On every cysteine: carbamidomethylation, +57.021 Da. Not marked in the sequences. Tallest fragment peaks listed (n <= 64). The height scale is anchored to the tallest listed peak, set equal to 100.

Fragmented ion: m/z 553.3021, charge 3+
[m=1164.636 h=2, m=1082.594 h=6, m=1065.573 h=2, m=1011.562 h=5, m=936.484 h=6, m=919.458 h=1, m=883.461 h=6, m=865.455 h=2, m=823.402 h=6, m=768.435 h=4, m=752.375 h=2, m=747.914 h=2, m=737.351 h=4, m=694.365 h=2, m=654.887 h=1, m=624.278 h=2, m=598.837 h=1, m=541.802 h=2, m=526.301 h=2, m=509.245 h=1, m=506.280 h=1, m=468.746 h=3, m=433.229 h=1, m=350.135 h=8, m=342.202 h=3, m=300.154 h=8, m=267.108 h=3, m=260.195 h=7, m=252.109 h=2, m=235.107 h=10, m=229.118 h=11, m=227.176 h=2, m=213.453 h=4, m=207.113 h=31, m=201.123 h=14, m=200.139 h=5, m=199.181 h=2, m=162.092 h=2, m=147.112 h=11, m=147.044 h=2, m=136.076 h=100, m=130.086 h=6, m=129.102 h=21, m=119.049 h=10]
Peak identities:
ion	m/z
y(1)	147.112
y(2)	260.195
y(4)	526.301
y(6)	768.435
y(7)	883.461
y(8)	1011.562
y(8)^2+	506.280
y(9)	1082.594
y(9)^2+	541.802
y(11)^2+	654.887
y(13)^2+	747.914
b(2)	235.107
b(3)	350.135
y(1)-H2O	129.102
y(1)-NH3	130.086
y(7)-H2O	865.455
y(7)-H2O^2+	433.229
y(9)-NH3	1065.573
a(2)	207.113
internal IL-CO	199.181
internal AK	200.139
internal DI-CO	201.123
internal IL	227.176
internal DI	229.118
internal NH	252.109
internal HE	267.108
internal ADI	300.154
internal DIL	342.202
internal KNHE	509.245
imm Y	136.076
Sequence: YADILAKDKNHEIK, 0.99
Calculated monoisotopic mass: 1656.8835 Da
Precursor error: +0.6 ppm
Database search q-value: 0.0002
Neutral mass: 1656.884 Da
Order taken from the database: K9-N10, H11-E12

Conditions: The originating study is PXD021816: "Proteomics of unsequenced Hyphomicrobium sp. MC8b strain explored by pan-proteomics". The analysed material came from Hyphomicrobium sp. MC8b. Experimental condition: strain: MC8b; material: cells; medium: mineral minimal medium; time: exponential phase; genome: PRJEB40967. Digested with trypsin. Analysis was carried out on Q Exactive HF.